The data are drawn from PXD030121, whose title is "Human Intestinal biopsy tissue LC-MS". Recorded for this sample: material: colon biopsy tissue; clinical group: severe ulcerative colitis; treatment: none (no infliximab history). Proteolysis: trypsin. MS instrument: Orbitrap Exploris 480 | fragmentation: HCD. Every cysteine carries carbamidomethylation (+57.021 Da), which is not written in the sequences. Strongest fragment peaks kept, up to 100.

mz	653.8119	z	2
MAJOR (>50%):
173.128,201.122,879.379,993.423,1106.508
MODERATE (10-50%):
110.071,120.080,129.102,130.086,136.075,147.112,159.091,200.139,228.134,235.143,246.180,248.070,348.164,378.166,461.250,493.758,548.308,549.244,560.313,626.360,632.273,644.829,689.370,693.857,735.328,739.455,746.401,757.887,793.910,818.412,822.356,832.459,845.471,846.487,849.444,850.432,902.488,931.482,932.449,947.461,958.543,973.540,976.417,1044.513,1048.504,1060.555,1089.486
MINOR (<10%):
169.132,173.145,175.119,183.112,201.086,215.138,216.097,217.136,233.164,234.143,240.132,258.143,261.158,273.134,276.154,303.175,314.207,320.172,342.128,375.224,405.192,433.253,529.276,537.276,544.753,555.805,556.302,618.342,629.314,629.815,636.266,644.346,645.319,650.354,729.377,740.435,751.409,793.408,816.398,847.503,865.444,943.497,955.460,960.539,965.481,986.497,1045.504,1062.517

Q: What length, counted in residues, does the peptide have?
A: Residues: 12.

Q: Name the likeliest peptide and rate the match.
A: SLLNGSWGSEEK 0.99

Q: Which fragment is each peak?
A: y1+ at 147.11, y2+ at 276.15, y3+ at 405.19, y5+ at 549.24, y6+ at 735.33, y7+ at 822.36, y8+ at 879.38, y9+ at 993.42, y10+ at 1106.51, b2+ at 201.12, b3+ at 314.21, y1-H2O+ at 129.10, y1-NH3+ at 130.09, y2-H2O+ at 258.14, y10-NH3+ at 1089.49, y10-H2O++ at 544.75, b2-H2O+ at 183.11, a2+ at 173.13, Imm-W at 159.09